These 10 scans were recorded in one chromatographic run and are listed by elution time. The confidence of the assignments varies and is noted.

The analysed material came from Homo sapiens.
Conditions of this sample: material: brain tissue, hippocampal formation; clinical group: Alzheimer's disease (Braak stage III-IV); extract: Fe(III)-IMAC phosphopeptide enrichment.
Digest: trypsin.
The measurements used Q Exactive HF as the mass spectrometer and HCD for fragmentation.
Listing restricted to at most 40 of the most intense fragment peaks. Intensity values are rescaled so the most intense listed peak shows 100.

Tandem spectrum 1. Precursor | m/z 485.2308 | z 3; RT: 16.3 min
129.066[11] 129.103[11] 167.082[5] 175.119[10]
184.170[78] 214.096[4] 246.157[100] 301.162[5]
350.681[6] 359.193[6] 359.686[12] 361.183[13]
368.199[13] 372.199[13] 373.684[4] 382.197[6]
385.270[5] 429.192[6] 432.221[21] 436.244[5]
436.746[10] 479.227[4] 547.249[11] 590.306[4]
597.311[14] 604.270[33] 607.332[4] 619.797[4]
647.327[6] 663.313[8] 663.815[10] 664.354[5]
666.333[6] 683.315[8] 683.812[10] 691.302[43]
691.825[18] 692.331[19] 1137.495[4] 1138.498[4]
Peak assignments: 175.119 (y1 +R); 246.157 (y2 +A); 361.183 (y3 +D); 432.221 (y4 +A); 547.249 (y5 +D); 604.270 (y6 +G); 691.302 (y7 +S); 429.192 (y9++ +S(-h2o)P); 619.797 (y12++ +RPQ); 663.313 (y13++ +S); 691.825 (y14++ +G); 129.066 (b2 +AG); 372.199 (b4 +SR); 597.311 (b6 +PQ); 666.333 (b7 +S(-h2o)); 382.197 (b8++ +P); 683.315 (y14-NH3++); 373.684 (b8-NH3++); 479.227 (precursor-H2O+++); 167.082 (int(S(-h2o)P)); 301.162 (int(GSR)); 663.815 (y13++ isotope); 683.812 (y14-NH3++ isotope); 692.331 (y14++ isotope)
Sequence: AGSRPQS(-h2o)PSGDADAR
Confidence: 90%
Theoretical neutral mass: 1452.6706 Da; Bonds covered: 13 of 14; Precursor neutral mass: 1452.671 Da

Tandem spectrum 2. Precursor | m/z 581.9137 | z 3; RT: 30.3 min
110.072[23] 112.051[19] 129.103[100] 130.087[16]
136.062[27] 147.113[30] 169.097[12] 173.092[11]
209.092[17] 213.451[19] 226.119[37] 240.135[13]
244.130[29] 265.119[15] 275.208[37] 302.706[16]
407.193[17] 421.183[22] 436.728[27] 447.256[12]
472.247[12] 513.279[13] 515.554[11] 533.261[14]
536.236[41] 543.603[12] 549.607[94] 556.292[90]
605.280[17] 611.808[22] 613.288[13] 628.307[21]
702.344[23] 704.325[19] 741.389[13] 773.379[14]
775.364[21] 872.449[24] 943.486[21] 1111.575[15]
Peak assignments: 147.113 (y1 +K); 513.279 (y5); 628.307 (y6 +D); 741.389 (y7 +I); 613.288 (y11++); 129.103 (y1-H2O); 130.087 (y1-NH3); 421.183 (b4-H3PO4); 173.092 (a2); 110.072 (Imm-H)
Sequence: AEHT(ph)PEEEIDHTGAK
Confidence: 90%
Theoretical neutral mass: 1742.7149 Da; Bonds covered: 5 of 14; Precursor neutral mass: 1742.719 Da

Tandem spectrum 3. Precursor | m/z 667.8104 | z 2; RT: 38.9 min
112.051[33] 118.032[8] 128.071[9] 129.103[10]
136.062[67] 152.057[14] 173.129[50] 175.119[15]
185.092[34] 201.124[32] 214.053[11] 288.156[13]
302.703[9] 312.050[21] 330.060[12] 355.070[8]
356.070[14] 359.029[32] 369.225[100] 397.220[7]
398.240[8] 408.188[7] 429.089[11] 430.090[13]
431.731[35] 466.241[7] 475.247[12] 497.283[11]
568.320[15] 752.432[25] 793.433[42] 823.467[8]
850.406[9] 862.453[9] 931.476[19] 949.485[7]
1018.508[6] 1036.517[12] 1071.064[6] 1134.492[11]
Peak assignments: 175.119 (y1 +R); 369.225 (y3 +PP); 497.283 (y4 +Q); 568.320 (y5 +A); 793.433 (y7 +PQ); 397.220 (y7++); 1134.492 (y10 +SSS(ph)); 201.124 (b2 +SL); 288.156 (b3 +S); 862.453 (y8-H3PO4); 431.731 (y8-H3PO4++); 949.485 (y9-H3PO4); 475.247 (y9-H3PO4++); 1036.517 (y10-H3PO4); 173.129 (a2)
Sequence: SLSSS(ph)PQAQPPR
Confidence: 99%
Theoretical neutral mass: 1333.6027 Da; Bonds covered: 7 of 11; Precursor neutral mass: 1333.606 Da

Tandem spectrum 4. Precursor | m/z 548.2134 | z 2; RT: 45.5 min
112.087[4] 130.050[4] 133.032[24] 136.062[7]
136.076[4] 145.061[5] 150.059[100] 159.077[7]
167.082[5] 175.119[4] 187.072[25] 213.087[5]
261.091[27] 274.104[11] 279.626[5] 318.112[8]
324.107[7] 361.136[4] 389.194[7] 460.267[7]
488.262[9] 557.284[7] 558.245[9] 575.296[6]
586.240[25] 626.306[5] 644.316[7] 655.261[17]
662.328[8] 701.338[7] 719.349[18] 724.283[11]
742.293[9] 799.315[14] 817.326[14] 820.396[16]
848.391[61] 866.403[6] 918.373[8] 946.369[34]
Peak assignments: 150.059 (y1 +M); 324.107 (b2 +RS(ph)); 586.240 (b4 +YV); 817.326 (b7 +SSG); 946.369 (b8 +E); 261.091 (y2-H2O); 318.112 (y3-H2O); 389.194 (b3-H3PO4); 488.262 (b4-H3PO4); 575.296 (b5-H3PO4); 655.261 (b5-H2O); 662.328 (b6-H3PO4); 742.293 (b6-H2O); 719.349 (b7-H3PO4); 799.315 (b7-H2O); 848.391 (b8-H3PO4); 558.245 (a4); 918.373 (a8); 145.061 (int(SG)); 159.077 (int(GE-CO)); 187.072 (int(GE)); 274.104 (int(SGE)); 361.136 (int(SSGE)); 112.087 (Imm-R-NH3); 136.076 (Imm-Y)
Sequence: RS(ph)YVSSGEM
Confidence: 99%
Theoretical neutral mass: 1094.4104 Da; Bonds covered: 4 of 8; Precursor neutral mass: 1094.412 Da

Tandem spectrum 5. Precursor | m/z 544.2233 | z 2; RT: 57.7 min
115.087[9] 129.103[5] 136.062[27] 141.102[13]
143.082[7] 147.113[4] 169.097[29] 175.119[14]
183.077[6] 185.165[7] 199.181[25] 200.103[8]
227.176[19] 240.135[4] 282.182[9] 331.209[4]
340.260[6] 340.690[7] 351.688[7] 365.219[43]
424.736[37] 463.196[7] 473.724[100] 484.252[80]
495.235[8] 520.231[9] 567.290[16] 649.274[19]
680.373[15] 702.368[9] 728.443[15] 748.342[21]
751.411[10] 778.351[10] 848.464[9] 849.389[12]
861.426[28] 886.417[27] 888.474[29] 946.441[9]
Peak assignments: 147.113 (y1 +K); 702.368 (y6); 351.688 (y6++); 129.103 (y1-H2O); 495.235 (precursor-H3PO4++)
Sequence: MSS(ph)PEDLTK
Confidence: 25%
Not ruled out: MS(ph)SPEDLTK (15%)
These differ only in where the modification sits.
Precursor neutral mass: 1086.432 Da

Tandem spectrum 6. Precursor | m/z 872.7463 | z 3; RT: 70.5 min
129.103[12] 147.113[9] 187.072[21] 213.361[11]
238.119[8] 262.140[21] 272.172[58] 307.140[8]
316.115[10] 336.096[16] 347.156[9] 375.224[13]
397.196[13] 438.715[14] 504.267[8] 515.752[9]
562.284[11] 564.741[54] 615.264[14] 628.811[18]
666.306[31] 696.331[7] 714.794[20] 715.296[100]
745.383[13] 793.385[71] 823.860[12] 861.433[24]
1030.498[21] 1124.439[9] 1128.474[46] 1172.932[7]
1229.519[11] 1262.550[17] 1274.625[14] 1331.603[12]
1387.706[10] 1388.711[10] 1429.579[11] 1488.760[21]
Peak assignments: 696.331 (y6); 793.385 (y7 +P); 397.196 (y7++); 1128.474 (y10 +PGT(ph)); 564.741 (y10++); 1229.519 (y11 +T); 615.264 (y11++); 562.284 (b6); 861.433 (b9 +PTT); 1274.625 (b14); 1387.706 (b15 +I); 1488.760 (b16 +T); 438.715 (y8-H3PO4++); 1030.498 (y10-H3PO4); 515.752 (y10-H3PO4++); 628.811 (b14-H2O++); 336.096 (int(PGT(ph))); 347.156 (int(GTST)); 1388.711 (b15 isotope)
Sequence: KSGTSTPTTPGSTAITPGT(ph)PPSYSSR
Confidence: 90%
Theoretical neutral mass: 2615.2116 Da; Bonds covered: 7 of 25; Precursor neutral mass: 2615.217 Da

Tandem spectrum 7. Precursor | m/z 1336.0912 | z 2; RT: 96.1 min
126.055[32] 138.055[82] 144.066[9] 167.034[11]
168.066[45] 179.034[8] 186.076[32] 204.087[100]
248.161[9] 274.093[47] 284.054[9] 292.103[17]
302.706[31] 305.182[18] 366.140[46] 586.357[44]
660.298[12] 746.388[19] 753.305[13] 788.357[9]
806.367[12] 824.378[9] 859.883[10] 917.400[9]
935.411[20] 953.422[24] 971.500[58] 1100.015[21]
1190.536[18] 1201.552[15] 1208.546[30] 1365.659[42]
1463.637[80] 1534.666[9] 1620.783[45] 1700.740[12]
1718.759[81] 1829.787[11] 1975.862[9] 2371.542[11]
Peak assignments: 248.161 (y2 +TK); 305.182 (y3 +G); 586.357 (y6 +PAL); 746.388 (y7 +C(cam)); 971.500 (y10 +PGA); 1463.637 (y16); 1534.666 (y17 +A); 1718.759 (y19 +PS); 859.883 (y19++); 1975.862 (y22 +GAE); 824.378 (b9); 953.422 (b10 +E); 1208.546 (b13 +PSA); 1365.659 (y16-H3PO4); 1620.783 (y19-H3PO4); 1700.740 (y19-H2O); 1829.787 (y20-H2O); 1100.015 (y25-H3PO4++); 806.367 (b9-H2O); 935.411 (b10-H2O); 1190.536 (b13-H2O)
Sequence: SISSSSFGAEPSAPGGGGS(ph)PGAC(cam)PALGTK
Confidence: 90%
Theoretical neutral mass: 2670.1633 Da; Bonds covered: 10 of 28; Precursor neutral mass: 2670.168 Da

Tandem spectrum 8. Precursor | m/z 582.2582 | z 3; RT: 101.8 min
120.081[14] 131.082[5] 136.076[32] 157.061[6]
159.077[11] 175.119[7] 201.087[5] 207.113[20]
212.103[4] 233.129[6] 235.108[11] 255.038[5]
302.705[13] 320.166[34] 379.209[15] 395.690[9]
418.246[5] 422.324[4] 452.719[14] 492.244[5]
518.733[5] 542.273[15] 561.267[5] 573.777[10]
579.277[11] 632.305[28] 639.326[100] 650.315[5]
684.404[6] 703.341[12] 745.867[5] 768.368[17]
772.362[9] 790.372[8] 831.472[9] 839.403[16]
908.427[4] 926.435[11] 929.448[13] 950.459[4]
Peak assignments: 175.119 (y1 +R); 379.209 (y3 +GF); 542.273 (y4 +Y); 639.326 (y5 +P); 320.166 (y5++); 768.368 (y6 +E); 839.403 (y7 +A); 926.435 (y8 +S); 745.867 (y14++); 255.038 (b2 +SS(ph)); 908.427 (y8-H2O); 157.061 (b2-H3PO4); 579.277 (b6-H3PO4); 650.315 (b7-H3PO4); 131.082 (int(AS-CO)); 159.077 (int(AS)); 201.087 (int(AE)); 120.081 (Imm-F); 136.076 (Imm-Y)
Sequence: SS(ph)PPIDAASAEPYGFR
Confidence: 85%
Not ruled out: S(ph)SPPIDAASAEPYGFR (15%)
These differ only in where the modification sits.
Theoretical neutral mass: 1743.7505 Da; Bonds covered: 8 of 15; Precursor neutral mass: 1743.753 Da

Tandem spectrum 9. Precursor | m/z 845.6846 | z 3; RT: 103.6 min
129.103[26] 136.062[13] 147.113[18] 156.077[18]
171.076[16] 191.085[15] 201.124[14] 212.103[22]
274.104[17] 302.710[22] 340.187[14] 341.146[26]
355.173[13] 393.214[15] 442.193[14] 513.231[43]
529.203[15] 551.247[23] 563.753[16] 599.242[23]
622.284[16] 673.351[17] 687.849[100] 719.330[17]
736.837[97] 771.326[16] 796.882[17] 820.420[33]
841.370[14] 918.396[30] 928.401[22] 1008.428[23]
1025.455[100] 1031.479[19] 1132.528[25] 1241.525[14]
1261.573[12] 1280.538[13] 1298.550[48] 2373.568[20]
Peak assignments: 156.077 (y1 +H); 355.173 (y4 +AAG); 599.242 (y6 +DE); 841.370 (y8 +LE); 928.401 (y9 +S); 1025.455 (y10 +P); 513.231 (y10++); 563.753 (y11++ +T); 1241.525 (y12 +D); 1298.550 (y13 +G); 1280.538 (y13-H2O); 171.076 (b2-H3PO4); 274.104 (int(GDT))
Sequence: ST(ph)PTAEAEEAGIGDTPSLEDEAAGH
Confidence: 55%
Not ruled out: S(ph)TPTAEAEEAGIGDTPSLEDEAAGH (30%)
These differ only in where the modification sits.
Precursor neutral mass: 2534.032 Da

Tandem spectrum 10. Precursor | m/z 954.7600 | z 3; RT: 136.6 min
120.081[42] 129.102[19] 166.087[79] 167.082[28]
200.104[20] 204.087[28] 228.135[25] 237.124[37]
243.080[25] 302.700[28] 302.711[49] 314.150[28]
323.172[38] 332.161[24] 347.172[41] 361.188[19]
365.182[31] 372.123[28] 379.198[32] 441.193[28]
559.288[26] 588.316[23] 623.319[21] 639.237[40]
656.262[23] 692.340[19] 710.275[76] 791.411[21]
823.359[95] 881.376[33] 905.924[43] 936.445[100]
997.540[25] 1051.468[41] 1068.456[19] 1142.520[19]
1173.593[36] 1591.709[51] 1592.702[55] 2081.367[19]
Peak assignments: 166.087 (y1 +F); 237.124 (y2 +A); 365.182 (y3 +Q); 1173.593 (y11); 639.237 (b5); 710.275 (b6 +A); 823.359 (b7 +L); 936.445 (b8 +L); 1051.468 (b9 +D); 347.172 (y3-H2O); 1591.709 (b14-H3PO4); 200.104 (int(QA)); 228.135 (int(VQ)); 314.150 (int(SPF-H2O)); 332.161 (int(SPF)); 379.198 (int(PPPS)); 559.288 (int(PFSVQ)); 623.319 (int(PPPSPF)); 120.081 (Imm-F); 1592.702 (b14-H3PO4 isotope)
Sequence: HEDEQALLDQNS(ph)QTPPPSPFSVQAF
Confidence: 60%
Not ruled out: HEDEQALLDQNSQT(ph)PPPSPFSVQAF (25%)
These differ only in where the modification sits.
Precursor neutral mass: 2861.258 Da